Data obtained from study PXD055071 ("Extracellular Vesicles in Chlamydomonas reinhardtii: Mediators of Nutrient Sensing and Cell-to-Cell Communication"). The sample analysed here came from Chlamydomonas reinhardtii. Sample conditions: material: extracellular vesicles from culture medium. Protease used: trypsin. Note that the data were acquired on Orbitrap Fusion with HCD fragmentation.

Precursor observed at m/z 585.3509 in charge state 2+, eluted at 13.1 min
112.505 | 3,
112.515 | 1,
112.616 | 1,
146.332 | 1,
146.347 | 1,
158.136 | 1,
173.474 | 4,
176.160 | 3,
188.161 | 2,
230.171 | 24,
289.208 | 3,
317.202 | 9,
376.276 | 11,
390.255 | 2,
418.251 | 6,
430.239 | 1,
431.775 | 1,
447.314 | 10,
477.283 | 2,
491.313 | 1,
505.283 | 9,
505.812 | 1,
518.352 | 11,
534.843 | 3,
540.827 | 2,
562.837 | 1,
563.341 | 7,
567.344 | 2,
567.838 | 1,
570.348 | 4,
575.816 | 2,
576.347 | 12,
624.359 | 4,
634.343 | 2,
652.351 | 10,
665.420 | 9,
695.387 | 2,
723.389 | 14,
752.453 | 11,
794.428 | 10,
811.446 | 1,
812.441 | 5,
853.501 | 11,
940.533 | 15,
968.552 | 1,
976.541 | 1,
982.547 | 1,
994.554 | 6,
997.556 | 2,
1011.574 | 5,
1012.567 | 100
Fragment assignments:
m/z 376.276: y1
m/z 447.314: y2
m/z 518.352: y3
m/z 665.420: y4
m/z 752.453: y5
m/z 853.501: y6
m/z 317.202: b1
m/z 418.251: b2
m/z 505.283: b3
m/z 652.351: b4
m/z 723.389: b5
m/z 794.428: b6
m/z 634.343: b4-H2O
m/z 289.208: a1
m/z 390.255: a2
m/z 624.359: a4
m/z 576.347: precursor-H2O++
m/z 230.171: whole tag
Likeliest peptide: [+229.1629]-STSFAAK[+229.1629] (firm)
Mods: a TMT 6/10/11-plex tag on the N-terminus and a TMT 6/10/11-plex tag on K7; Molecular formula: C47[13C]8H90N10[15N]2O15; Precursor error: +1.3 ppm; Cleavages seen: 6 of 6; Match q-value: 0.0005; Protein's organism: Chlamydomonas reinhardtii; Precursor neutral mass: 1168.687 Da; Residues whose order the peaks leave open: none